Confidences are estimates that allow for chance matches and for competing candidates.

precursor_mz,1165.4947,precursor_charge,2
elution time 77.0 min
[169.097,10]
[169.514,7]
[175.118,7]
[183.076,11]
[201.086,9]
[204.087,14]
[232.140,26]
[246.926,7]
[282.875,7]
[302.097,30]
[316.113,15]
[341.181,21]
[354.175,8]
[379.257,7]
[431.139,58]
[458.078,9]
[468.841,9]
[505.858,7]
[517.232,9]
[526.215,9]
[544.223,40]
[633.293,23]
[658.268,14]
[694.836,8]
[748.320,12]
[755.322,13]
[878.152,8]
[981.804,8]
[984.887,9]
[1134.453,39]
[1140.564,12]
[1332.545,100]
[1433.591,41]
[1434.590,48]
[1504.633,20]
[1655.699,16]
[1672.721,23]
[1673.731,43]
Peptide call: (ac)-SADDLNPAATPTPC(cam)EDTQGDGR
Match confidence: 0.99
Chemical formula: C92H144N28O41S; Calculated monoisotopic mass: 2328.9764 Da; Precursor mass error: -0.7 ppm; Matched intensity: 84%; Bonds covered: 14 of 21; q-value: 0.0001; Protein's organism: Sparus aurata; Order not fixed by the main ion series: S1-A2, P11-T12, P13-E15, T17-D20
Peak annotations: {"y1": 175.12, "y2": 232.14, "y6": 633.29, "y7": 748.32, "y10": 1134.45, "y12": 1332.55, "y13": 1433.59, "y14": 1504.63, "y16": 1672.72, "b2": 201.09, "b3": 316.11, "b4": 431.14, "b5": 544.22, "b6": 658.27, "b7": 755.32, "y16-NH3": 1655.70, "b2-H2O": 183.08, "b5-H2O": 526.22, "PA internal": 169.10, "ADD internal": 302.10, "PAAT internal": 341.18, "NPAA internal": 354.18, "y13 iso1": 1434.59, "y16 iso1": 1673.73}

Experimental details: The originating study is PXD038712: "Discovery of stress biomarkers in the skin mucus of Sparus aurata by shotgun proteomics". Source species: Sparus aurata. Sample conditions: material: skin mucus; treatment: hypoxia. Cleavage enzyme: trypsin. These spectra were measured on Q Exactive.